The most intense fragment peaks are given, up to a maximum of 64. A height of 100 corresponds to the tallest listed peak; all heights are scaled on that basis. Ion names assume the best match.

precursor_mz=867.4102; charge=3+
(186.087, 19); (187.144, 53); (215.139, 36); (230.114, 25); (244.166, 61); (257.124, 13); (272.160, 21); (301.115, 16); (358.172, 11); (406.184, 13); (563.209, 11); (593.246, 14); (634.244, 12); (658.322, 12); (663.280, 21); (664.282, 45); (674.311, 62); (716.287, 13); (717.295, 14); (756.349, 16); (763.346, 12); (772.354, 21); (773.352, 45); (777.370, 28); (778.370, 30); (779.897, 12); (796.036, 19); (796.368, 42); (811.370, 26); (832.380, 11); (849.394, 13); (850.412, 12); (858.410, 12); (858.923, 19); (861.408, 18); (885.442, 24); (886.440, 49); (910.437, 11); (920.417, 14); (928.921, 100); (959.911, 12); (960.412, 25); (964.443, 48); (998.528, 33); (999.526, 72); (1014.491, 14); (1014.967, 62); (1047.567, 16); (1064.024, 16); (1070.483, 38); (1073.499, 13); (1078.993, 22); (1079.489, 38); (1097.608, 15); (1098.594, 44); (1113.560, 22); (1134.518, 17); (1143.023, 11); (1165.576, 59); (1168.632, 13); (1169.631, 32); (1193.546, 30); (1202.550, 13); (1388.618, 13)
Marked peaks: {"674.311": "y6", "811.370": "y7", "910.437": "y8", "1073.499": "y9", "1202.550": "y10", "1388.618": "y11", "763.346": "y12²⁺", "928.921": "y15²⁺", "964.443": "y16²⁺", "1014.967": "y17²⁺", "1078.993": "y18²⁺", "1143.023": "y19²⁺", "1193.546": "y20²⁺", "796.036": "y20³⁺", "215.139": "b2", "920.417": "y15-NH3²⁺", "1070.483": "y18-NH3²⁺", "1134.518": "y19-NH3²⁺", "187.144": "a2", "861.408": "p-H2O³⁺", "358.172": "int. TQQ", "796.368": "y20³⁺ iso1", "1079.489": "y18²⁺ iso1"}
Peptide candidates:
1. TLTQQTAPYAHWEYVHPETGDR	confident
Modified residues: none; Molecular formula: C116H166N32O37; Precursor error: -0.2 ppm; Intensity explained: 42%; Bonds covered: 13 of 21; Precursor neutral mass: 2599.209 Da; Stretches of unproven order: T1-L2, P8-A10, P17-R22

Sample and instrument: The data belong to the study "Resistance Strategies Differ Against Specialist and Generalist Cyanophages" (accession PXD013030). Experimental condition: organism: Synechococcus; treatment: cyanophage infection. Digestion enzyme: trypsin. The instrument in this experiment was Q Exactive; ions were fragmented by HCD.